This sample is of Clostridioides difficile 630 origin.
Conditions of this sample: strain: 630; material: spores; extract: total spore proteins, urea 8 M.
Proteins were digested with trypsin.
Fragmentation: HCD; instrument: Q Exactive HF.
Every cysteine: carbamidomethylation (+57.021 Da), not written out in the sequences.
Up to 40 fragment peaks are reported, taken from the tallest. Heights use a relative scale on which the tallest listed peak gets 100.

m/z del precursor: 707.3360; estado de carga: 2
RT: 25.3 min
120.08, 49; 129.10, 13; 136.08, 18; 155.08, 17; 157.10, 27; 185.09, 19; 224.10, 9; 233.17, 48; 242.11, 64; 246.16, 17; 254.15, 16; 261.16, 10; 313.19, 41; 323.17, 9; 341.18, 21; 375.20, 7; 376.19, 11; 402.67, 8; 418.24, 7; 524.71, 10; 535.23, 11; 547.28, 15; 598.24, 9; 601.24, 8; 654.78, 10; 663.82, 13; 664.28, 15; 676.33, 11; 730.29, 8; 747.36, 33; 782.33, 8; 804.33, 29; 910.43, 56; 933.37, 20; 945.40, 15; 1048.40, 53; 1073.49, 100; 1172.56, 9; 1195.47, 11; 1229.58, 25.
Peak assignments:
* 1073.49 = y8
* 242.11 = b3
* 910.43 = y7
* 313.19 = a4
* 747.36 = y6
* 157.10 = a2
* 1229.58 = y10
* 341.18 = b4
* 185.09 = b2
* 136.08 = imm Y
* 155.08 = internal PG
* 254.15 = internal PGV
* 547.28 = y4
* 663.82 = y11++
* 129.10 = y1-H2O
* 676.33 = y5
* 1172.56 = y9
* 323.17 = b4-H2O
* 224.10 = b3-H2O
* 418.24 = y3
Peptide: SPGVYYAEERDK [very high]
Calculated monoisotopic mass: 1412.6572 Da | Error: +0.2 ppm | From protein: DNA-directed RNA polymerase subunit beta (rpoB, Q18CF1) | Species: Clostridioides difficile | Precursor neutral mass: 1412.657 Da | Stretches of unproven order: R10-K12